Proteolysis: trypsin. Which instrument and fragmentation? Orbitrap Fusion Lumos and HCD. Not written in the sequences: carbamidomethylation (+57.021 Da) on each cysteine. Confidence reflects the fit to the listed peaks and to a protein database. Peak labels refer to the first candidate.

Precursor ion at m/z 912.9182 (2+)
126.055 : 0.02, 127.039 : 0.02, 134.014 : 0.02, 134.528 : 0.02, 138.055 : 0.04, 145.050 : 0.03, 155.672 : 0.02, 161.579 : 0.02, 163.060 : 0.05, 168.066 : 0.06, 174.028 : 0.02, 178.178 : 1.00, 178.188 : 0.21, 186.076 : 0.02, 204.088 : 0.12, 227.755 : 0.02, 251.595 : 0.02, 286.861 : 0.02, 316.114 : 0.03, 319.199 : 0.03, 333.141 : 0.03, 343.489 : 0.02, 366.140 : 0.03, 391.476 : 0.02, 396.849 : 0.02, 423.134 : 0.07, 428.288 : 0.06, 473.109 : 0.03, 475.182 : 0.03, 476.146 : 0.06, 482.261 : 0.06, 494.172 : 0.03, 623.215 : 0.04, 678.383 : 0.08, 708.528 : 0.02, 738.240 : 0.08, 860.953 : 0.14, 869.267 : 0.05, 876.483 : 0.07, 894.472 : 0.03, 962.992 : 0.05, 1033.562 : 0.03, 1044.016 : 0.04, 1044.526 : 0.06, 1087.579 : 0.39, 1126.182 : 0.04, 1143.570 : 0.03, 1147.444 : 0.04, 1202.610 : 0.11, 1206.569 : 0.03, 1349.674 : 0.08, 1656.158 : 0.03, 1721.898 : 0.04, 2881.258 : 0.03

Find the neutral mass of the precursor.
By the relation M = (m/z − 1.00728) × 2, M is 1823.822 Da.

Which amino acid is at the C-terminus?
K (lysine).

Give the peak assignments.
316.114 (b3) | 319.199 (y3) | 423.134 (int. CFD) | 476.146 (b4) | 482.261 (y4) | 494.172 (int. ACFD) | 623.215 (b5) | 678.383 (y6) | 738.240 (b6) | 876.483 (y8) | 1087.579 (y10) | 1147.444 (b10) | 1202.610 (y11) | 1349.674 (y12)

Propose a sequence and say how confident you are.
DEACFDPNPTPVYTAK
Assignment confidence: 99%

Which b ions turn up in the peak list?
b3, b4, b5, b6 and b10.

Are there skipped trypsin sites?
There are none.

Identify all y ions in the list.
y3, y4, y6, y8, y10, y11 and y12.

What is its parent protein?
G-protein coupled receptor-associated sorting protein 2 (Gprasp2, Q8BUY8, Mus musculus), residues 448 to 463.